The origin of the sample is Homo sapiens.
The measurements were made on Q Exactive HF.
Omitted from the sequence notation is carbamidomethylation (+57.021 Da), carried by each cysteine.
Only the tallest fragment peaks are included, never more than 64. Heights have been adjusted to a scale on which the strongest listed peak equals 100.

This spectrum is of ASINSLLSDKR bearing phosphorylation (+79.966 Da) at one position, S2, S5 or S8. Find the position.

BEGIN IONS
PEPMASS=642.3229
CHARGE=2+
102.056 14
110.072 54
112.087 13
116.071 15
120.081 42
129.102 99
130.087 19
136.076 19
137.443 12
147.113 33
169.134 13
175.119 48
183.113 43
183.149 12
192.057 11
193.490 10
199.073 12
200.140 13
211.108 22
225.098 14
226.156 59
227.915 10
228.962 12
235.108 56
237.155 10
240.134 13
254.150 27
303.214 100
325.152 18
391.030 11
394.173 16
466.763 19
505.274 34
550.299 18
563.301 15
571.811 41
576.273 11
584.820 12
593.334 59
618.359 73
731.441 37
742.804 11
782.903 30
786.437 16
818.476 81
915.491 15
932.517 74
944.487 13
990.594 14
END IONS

The site is S2, and the peptide is written AS[Phospho]INSLLSDKR. Fits S2, not S5: y8++ at 466.763, y7 at 818.476 and y8 at 932.517. What is seen for y5 at 618.359, y7 at 818.476 and y8 at 932.517 fits S2 and does not fit S8.

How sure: 99%
Fragment annotation:
m/z 112.087: R-NH3 immonium
m/z 175.119: y1
m/z 254.150: b3-H3PO4
m/z 303.214: y2
m/z 466.763: y8++
m/z 505.274: y4
m/z 593.334: parent-H3PO4++
m/z 618.359: y5
m/z 731.441: y6
m/z 818.476: y7
m/z 915.491: y8-NH3
m/z 932.517: y8